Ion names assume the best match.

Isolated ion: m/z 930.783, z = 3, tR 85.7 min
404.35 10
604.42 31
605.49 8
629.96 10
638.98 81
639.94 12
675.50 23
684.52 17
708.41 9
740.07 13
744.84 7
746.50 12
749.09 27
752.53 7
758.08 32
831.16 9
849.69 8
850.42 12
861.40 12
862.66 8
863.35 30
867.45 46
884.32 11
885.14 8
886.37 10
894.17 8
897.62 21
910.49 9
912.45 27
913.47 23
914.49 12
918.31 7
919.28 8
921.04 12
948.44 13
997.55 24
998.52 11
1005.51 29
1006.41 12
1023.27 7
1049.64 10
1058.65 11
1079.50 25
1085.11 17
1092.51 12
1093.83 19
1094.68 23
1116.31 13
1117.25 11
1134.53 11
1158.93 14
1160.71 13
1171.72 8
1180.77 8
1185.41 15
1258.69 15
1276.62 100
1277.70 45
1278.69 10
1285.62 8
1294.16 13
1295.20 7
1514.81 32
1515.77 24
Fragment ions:
404.35: y3
604.42: y5
675.50: y6
746.50: y7
861.40: y8
948.44: y9
1005.51: y10
1092.51: y11
1276.62: y13
638.98: y13++
897.62: y17++
708.41: b7
997.55: b10
1171.72: b11
1514.81: b14
758.08: b14++
1023.27: b20++
1058.65: b21++
629.96: y13-H2O++
744.84: y15-H2O++
684.52: b13-H2O++
749.09: b14-H2O++
1049.64: b21-H2O++
1085.11: b22-H2O++
605.49: y5 iso1
998.52: b10 iso1
1006.41: y10 iso1
1277.70: y13 iso1
1515.77: b14 iso1
Likeliest peptide: LATGEHVAAFC(pam)LTEPSSGSDAASIQTR 75%; alternatively other 25%
Neutral mass: 2789.327 Da

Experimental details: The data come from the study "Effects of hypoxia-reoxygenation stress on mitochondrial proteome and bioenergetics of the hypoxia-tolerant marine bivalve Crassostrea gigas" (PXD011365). organism=Magallana gigas. Sample details: material: gill mitochondria; extract: phosphoprotein-enriched mitochondrial proteins. The digesting enzyme was trypsin. The fragmentation method was CID. Low-resolution MS/MS; allow 0.5 m/z on fragment masses.